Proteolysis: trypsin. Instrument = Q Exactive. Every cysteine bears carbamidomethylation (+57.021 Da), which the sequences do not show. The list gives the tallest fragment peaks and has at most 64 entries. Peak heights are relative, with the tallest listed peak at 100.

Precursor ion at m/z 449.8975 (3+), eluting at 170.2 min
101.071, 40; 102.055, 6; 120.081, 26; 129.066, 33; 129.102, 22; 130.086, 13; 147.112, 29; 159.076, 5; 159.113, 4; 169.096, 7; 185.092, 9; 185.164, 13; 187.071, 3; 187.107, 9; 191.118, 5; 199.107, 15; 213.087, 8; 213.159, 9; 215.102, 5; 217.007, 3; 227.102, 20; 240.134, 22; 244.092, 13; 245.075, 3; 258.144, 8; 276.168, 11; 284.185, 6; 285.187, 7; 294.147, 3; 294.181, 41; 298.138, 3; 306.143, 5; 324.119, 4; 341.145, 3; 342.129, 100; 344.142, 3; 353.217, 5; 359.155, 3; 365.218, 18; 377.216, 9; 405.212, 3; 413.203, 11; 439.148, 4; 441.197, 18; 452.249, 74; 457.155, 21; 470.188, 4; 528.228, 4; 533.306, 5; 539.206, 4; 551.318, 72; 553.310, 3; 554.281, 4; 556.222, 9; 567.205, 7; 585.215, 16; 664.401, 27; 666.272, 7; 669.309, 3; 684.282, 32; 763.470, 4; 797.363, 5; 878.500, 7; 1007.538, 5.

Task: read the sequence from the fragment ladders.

Since the precursor at m/z 449.8975 has charge 3+, its neutral mass is 1346.671 Da.

Starting from water plus a proton (19.018), the y series reads from the C-terminus:
y1 147.112: +128.094 = K
y2 294.181: +147.069 = F
y3 365.218: +71.037 = A
y4 452.249: +87.031 = S
y5 551.318: +99.069 = V
y6 664.401: +113.083 = L/I
y7 763.470: +99.069 = V
y8 878.500: +115.030 = D
y9 1007.538: +129.038 = E
Delta (MH+ - last y): 340.14 = residues not identified by this step

b ions read from the N-terminal end; the starting point is a proton (1.007):
b? 129.066: +128.059 = a gap that may be Q, or A + G (this step gives no order)
b? 244.092: +115.026 = D
b? 341.145: +97.053 = P
b? 470.188: +129.043 = E
b? 585.215: +115.027 = D
b? 684.282: +99.067 = V
b? 797.363: +113.081 = L/I

Together the steps give [128.059 Da]DPEDVLVSAFK, with each open stretch written as its mass. I and L are not distinguished.

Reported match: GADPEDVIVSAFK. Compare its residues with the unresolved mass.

GA weighs 128.059, for the gap of 128.059.
Whole peptide: calculated 1346.672 Da, measured 1346.671.

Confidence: confident
Peak labels:
y1	147.112
y2	294.181
y3	365.218
y4	452.249
y5	551.318
y6	664.401
y7	763.470
y8	878.500
y9	1007.538
b2	129.066
b3	244.092
b4	341.145
b5	470.188
b6	585.215
b7	684.282
b8	797.363
y1-H2O	129.102
y1-NH3	130.086
y2-H2O	276.168
y5-H2O	533.306
b6-H2O	567.205
b7-H2O	666.272
a2	101.071
int(SA)	159.076
int(VS-CO)	159.113
int(VS-H2O)	169.096
int(DP-CO)	185.092
int(VI-CO)	185.164
int(AD)	187.071
int(VS)	187.107
int(PE-CO)	199.107
int(DP)	213.087
int(VI)	213.159
int(DV)	215.102
int(PE)	227.102
int(VSA-H2O)	240.134
int(ED)	245.075
int(VSA)	258.144
int(SAF)	306.143
int(DPE-H2O)	324.119
int(DPE)	342.129
int(EDV)	344.142
int(VSAF)	405.212
int(PEDV)	441.197
int(DPED)	457.155
int(PEDVI)	554.281
immonium E	102.055
immonium F	120.081